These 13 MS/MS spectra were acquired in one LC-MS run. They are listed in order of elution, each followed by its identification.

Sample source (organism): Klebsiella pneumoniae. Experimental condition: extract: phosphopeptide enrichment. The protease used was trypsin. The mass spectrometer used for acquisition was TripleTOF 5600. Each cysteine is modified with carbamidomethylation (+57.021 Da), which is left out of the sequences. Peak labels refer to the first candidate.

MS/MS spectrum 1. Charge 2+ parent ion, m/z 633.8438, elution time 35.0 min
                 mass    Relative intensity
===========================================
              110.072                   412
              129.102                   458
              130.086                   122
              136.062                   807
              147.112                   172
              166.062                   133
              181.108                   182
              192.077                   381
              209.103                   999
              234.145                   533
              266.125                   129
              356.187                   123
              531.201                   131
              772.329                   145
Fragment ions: y1 at 147.112; y2 at 234.145; b2 at 209.103; b3 at 266.125; y1-H2O at 129.102; y1-NH3 at 130.086; a2 at 181.108; Imm-H at 110.072
Possible identities:
1. AHGGENIQIISK: strong

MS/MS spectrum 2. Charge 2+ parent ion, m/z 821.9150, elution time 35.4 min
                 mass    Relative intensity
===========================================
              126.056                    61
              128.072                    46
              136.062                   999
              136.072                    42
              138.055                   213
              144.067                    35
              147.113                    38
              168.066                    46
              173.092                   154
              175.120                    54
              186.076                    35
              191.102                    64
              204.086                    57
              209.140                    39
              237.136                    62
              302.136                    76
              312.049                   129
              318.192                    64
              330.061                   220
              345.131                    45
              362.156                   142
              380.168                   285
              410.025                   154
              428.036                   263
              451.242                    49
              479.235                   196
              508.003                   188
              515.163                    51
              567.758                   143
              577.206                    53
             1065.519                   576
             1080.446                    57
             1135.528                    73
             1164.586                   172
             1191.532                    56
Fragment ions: y1 at 175.120; y9 at 1065.519; y10 at 1164.586; b3 at 380.168; b4 at 479.235; b3-H2O at 362.156; a4 at 451.242
Possible identities:
1. NQHVVPHNGEWAVR: strong

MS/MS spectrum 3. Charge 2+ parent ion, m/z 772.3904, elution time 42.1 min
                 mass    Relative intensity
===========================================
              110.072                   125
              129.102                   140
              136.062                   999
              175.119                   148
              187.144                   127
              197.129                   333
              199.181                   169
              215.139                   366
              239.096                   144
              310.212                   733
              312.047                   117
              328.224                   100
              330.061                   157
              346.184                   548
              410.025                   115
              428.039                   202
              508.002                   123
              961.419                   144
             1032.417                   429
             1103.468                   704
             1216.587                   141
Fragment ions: y1 at 175.119; y3 at 346.184; y9 at 1032.417; y10 at 1103.468; b2 at 215.139; b3 at 328.224; b2-H2O at 197.129; b3-H2O at 310.212; a2 at 187.144
Possible identities:
1. ITLIAAQNEEDGNR: strong

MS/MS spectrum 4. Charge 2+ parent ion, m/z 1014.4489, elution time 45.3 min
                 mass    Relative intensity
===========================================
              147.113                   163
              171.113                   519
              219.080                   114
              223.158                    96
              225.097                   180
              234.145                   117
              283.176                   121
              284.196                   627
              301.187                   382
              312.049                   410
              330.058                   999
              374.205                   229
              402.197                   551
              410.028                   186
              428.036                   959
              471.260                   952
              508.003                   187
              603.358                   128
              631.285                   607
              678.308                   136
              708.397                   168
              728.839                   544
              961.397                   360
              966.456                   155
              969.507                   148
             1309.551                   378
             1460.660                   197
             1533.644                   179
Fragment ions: y1 at 147.113; y2 at 234.145; b2 at 171.113; b3 at 284.196; b7 at 708.397; b9 at 969.507; y4-H3PO4 at 374.205; y5-H3PO4 at 471.260; y6-H3PO4 at 631.285; y10-H3PO4 at 961.397; y13-H3PO4 at 1309.551; y15-H3PO4 at 1533.644; b6-H2O at 603.358; SH internal at 225.097
Possible identities:
1. VALLSHSNFGSADCPS(+79.97)ASK: strong
2. VALLSHSNFGSADCPSAS(+79.97)K: very weak
Same sequence; the site is what is uncertain.

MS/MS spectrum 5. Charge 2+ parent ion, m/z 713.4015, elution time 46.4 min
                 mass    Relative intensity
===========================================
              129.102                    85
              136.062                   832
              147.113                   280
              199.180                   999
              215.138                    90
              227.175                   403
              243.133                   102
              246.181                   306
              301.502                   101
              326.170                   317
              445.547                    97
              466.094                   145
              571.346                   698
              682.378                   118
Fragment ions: y1 at 147.113; y2 at 246.181; y5 at 571.346; b2 at 227.175; y1-H2O at 129.102; y6-NH3 at 682.378; a2 at 199.180; LE-CO internal at 215.138; LE internal at 243.133; PLD internal at 326.170
Possible identities:
1. ILENGTVQPLDVK: strong
Protein's organism: Klebsiella pneumoniae

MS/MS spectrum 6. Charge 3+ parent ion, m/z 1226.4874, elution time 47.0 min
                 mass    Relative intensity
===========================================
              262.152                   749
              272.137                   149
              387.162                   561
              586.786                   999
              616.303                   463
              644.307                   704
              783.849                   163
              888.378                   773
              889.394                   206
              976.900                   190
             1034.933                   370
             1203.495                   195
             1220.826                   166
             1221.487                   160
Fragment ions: y2 at 262.152; y5 at 616.303; y10++ at 586.786; y11++ at 644.307; y16++ at 976.900; b2 at 272.137; b3 at 387.162; b7 at 888.378; b10 at 1203.495; precursor-NH3+++ at 1220.826
Possible identities:
1. RDDTWVDEGEYEDDEEEYDDEEAARPQESR: strong

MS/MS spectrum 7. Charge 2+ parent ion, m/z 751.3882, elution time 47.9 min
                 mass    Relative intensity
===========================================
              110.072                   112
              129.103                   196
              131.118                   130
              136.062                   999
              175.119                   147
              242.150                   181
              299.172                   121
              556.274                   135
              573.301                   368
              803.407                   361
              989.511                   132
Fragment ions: y1 at 175.119; y5 at 573.301; y7 at 803.407; y9 at 989.511; b2 at 242.150; b3 at 299.172; y5-NH3 at 556.274
Possible identities:
1. LQGVDSVMVPTAER: strong

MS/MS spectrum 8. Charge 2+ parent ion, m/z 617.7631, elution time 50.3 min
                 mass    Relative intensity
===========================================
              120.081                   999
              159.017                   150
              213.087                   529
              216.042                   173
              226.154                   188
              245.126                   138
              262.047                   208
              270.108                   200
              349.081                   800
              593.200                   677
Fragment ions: y1 at 262.047; y2 at 349.081; y4 at 593.200; PD internal at 213.087; PK internal at 226.154; PF internal at 245.126; GPD internal at 270.108; Imm-F at 120.081; Imm-Y(ph) at 216.042
Possible identities:
1. FGPDPKPFSY(+79.97): strong

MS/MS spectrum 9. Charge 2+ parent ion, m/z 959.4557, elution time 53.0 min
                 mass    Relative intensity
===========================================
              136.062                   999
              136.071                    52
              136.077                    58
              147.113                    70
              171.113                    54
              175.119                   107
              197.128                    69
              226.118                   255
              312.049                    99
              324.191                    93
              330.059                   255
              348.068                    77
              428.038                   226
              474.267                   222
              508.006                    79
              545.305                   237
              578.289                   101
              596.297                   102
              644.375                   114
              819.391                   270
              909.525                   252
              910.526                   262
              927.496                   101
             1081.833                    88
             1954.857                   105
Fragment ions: y1 at 147.113; y4 at 474.267; y5 at 545.305; y6 at 644.375; b3 at 324.191; b6 at 596.297; y9-H3PO4 at 909.525; b6-H2O at 578.289; a2 at 197.128; y9-H3PO4 13C at 910.526
Possible identities:
1. (-17.03)-QIVSNAGEEPS(+79.97)VVANNVK: strong

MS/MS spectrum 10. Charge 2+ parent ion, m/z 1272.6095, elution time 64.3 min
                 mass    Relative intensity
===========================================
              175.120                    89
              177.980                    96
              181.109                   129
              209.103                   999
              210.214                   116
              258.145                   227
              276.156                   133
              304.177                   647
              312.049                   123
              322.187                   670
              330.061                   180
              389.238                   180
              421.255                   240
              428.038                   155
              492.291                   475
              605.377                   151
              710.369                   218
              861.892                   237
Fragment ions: y2 at 276.156; y3 at 389.238; y6 at 710.369; b2 at 209.103; b3 at 322.187; b4 at 421.255; b5 at 492.291; b6 at 605.377; y2-H2O at 258.145; b3-H2O at 304.177; a2 at 181.109
Possible identities:
1. HAIVAITEHMCDVDELASYIEK: strong
Protein's organism: Klebsiella pneumoniae

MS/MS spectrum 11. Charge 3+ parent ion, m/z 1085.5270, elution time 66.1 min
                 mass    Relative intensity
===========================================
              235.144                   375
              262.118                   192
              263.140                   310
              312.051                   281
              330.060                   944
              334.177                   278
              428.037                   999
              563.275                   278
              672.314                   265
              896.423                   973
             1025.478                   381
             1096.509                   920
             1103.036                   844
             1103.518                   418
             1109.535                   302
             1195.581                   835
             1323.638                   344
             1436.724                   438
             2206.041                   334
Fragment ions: y7 at 896.423; y8 at 1025.478; y9 at 1096.509; y10 at 1195.581; y11 at 1323.638; y12 at 1436.724; b2 at 263.140; b3 at 334.177; a2 at 235.144; FN internal at 262.118
Possible identities:
1. VYAAGEVFNVPGNSEFHLQVAEPTSYLCR: strong
Protein's organism: Klebsiella pneumoniae

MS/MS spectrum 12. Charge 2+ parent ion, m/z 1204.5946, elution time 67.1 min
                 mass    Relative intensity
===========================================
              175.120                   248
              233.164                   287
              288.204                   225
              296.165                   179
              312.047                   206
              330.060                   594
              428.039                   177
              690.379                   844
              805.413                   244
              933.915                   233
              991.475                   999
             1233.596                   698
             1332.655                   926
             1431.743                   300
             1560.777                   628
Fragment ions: y1 at 175.120; y2 at 288.204; y6 at 690.379; y7 at 805.413; y9 at 991.475; y11 at 1233.596; y12 at 1332.655; y13 at 1431.743; y14 at 1560.777; a2 at 233.164
Possible identities:
1. FISTDGNLEVVLEGEDVSSEIR: strong
Protein's organism: Klebsiella pneumoniae

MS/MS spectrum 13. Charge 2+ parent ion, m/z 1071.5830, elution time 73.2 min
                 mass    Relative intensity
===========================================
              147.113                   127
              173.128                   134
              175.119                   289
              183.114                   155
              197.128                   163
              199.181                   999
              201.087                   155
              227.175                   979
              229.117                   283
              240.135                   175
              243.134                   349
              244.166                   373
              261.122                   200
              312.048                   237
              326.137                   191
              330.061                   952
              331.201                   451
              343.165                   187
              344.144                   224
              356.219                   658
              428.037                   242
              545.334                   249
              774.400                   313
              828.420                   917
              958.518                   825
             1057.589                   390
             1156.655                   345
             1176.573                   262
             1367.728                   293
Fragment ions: y1 at 147.113; y2 at 244.166; y3 at 331.201; y5 at 545.334; y7 at 774.400; y9 at 958.518; y10 at 1057.589; y11 at 1156.655; b2 at 227.175; b3 at 356.219; a2 at 199.181; EV internal at 229.117; LE internal at 243.134; EVD-H2O internal at 326.137; EVD internal at 344.144
Possible identities:
1. LLEVDSSLEVVAINDLTSPK: very strong